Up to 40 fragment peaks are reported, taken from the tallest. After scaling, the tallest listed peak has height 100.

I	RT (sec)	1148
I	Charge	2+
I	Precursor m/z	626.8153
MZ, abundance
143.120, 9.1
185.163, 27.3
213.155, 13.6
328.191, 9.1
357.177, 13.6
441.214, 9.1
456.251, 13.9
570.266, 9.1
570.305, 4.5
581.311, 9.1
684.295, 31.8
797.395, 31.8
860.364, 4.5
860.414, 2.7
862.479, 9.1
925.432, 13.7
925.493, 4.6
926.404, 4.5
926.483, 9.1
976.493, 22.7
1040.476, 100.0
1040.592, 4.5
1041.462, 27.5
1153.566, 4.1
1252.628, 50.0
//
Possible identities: {"LVDGALGGEFM[Oxidation]K": "99%"}
Modified residues: oxidation on M11
Error: -0.7 ppm
Matched intensity: 70%
Backbone bonds with an ion: 6 of 11
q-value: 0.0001
Order taken from the database: L1-V2, G4-A5, F10-K12
Peak annotations: 185.163 -> a2; 328.191 -> b3; 357.177 -> internal-DGAL; 441.214 -> y3; 456.251 -> b5; 570.266 -> y4; 684.295 -> y6; 797.395 -> y7; 925.432 -> y9; 1040.476 -> y10; 1252.628 -> parent

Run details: The sample: organism: Schwanniomyces etchellsii; strain: CECT 11406; material: yeast cells. Digestion enzyme: trypsin. MS instrument: TripleTOF 6600+.